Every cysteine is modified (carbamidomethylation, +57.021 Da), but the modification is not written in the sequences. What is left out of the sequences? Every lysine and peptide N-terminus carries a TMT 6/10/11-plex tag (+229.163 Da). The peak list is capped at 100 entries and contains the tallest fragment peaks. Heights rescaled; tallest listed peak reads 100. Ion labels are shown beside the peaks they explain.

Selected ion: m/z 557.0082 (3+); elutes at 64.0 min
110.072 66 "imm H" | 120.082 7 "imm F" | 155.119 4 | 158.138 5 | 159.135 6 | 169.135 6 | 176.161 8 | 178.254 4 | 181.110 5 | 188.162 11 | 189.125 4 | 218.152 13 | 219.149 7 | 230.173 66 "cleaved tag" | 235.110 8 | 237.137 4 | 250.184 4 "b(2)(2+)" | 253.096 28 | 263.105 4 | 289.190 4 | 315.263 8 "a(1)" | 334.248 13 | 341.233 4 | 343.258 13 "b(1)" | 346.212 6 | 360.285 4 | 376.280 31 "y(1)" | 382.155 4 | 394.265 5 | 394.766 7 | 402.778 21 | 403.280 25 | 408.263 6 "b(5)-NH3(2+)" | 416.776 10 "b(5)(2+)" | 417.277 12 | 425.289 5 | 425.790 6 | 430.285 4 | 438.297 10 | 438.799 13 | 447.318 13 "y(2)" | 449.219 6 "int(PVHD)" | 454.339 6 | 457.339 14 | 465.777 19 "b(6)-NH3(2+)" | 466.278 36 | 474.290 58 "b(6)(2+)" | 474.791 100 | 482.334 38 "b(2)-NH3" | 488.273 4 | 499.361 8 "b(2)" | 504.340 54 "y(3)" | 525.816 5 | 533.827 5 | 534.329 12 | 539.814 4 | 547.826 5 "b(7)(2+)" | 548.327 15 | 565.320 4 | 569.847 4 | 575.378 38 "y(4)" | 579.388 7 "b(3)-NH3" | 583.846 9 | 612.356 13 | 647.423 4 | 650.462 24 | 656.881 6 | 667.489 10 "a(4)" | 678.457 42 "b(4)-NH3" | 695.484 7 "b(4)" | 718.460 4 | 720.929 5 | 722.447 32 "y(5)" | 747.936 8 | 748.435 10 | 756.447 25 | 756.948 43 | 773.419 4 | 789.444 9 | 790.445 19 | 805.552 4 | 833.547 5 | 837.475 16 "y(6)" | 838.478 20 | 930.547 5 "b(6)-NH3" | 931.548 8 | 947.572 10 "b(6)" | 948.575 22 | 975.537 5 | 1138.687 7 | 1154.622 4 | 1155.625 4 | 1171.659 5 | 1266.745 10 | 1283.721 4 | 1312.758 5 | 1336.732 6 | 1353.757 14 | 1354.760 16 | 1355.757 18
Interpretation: LRPVHDFAGAK 99%
Monoisotopic mass: 1667.9877 Da
Explained intensity: 42%
Backbone bonds with an ion: 9 of 10
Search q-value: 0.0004
Protein: 3-chloro-4-hydroxyphenylacetate reductive dehalogenase (cprA, P81594)
Position in protein: 59-69
Protein's organism: Desulfitobacterium hafniense
Stretches of unproven order: P3-V4

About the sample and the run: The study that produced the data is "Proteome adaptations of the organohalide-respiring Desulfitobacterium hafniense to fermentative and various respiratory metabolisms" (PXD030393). The sample was sourced from Desulfitobacterium hafniense DCB-2. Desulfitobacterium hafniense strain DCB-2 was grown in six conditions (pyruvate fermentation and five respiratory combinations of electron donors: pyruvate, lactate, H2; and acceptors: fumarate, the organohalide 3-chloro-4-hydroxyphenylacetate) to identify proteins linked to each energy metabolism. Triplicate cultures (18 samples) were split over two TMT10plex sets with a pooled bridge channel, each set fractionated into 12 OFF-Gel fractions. Sample conditions: strain: DCB-2; material: cells; extract: OFF-Gel peptide fraction; fraction: 12. The peptides result from digestion with trypsin. Setup: Orbitrap Fusion Lumos, HCD.